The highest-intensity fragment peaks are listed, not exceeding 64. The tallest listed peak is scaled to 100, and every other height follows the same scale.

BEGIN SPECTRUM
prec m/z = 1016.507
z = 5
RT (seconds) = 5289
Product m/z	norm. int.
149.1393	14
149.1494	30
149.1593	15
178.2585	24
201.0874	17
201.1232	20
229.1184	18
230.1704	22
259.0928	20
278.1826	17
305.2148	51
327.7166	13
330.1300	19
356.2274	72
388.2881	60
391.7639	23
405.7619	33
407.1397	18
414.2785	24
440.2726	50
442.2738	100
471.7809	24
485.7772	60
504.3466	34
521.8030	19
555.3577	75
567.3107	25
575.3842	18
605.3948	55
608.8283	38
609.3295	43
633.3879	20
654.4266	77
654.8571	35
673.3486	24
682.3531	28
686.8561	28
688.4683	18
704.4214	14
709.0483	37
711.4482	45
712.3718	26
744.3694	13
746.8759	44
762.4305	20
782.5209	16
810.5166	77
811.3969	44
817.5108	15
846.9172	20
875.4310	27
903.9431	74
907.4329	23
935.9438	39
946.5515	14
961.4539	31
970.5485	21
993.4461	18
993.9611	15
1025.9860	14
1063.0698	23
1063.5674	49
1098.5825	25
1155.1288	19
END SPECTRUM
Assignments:
y3: 605.3948
y9++: 686.8561
y10++: 744.3694
y13++: 907.4329
y14++: 935.9438
b1: 442.2738
b2: 555.3577
b2++: 278.1826
b3: 654.4266
b3++: 327.7166
b4: 711.4482
b4++: 356.2274
b5: 810.5166
b5++: 405.7619
b6: 970.5485
b6++: 485.7772
b7++: 567.3107
b9++: 682.3531
b10++: 746.8759
b11++: 811.3969
b12++: 846.9172
b13++: 1063.0698
b13+++: 709.0483
b14++: 1098.5825
b15++: 1155.1288
y9-CH4SO++: 654.8571
y10-CH4SO++: 712.3718
y13-CH4SO++: 875.4310
y14-CH4SO++: 903.9431
b8-H2O++: 608.8283
b9-H2O++: 673.3486
a1: 414.2785
a5: 782.5209
int. EA: 201.0874
int. EV-CO: 201.1232
int. EV: 229.1184
int. EE: 259.0928
int. EEA: 330.1300
int. AK(+304.21): 504.3466
int. AK(+304.21)A: 575.3842
int. EAK(+304.21): 633.3879
int. AK(+304.21)AL: 688.4683
int. EEAK(+304.21): 762.4305
intact tag: 305.2148
b8-H2O++ isotope: 609.3295
b13++ isotope: 1063.5674
What it could be:
1. (+304.21)-HLVGVC(+57.02)YTEEEAK(+304.21)ALAEEVEVQDGPNDDGEM(+15.99)FMRPGK(+304.21), 0.50
2. (+304.21)-HLVGVC(+57.02)YTEEEAK(+304.21)ALAEEVEVQDGPNDDGEMFM(+15.99)RPGK(+304.21), 0.45
The fragments leave the site open.
Protein: Cytochrome c1, heme protein, mitochondrial (Cyc1, Q9D0M3)

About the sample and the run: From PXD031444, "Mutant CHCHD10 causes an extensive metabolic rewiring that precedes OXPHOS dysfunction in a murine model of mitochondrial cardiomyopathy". In terms of species, the sample is from Mus musculus. Sample details: material: heart. Cleavage enzyme: trypsin. Spectra were acquired by HCD fragmentation; the instrument was Orbitrap Fusion Lumos.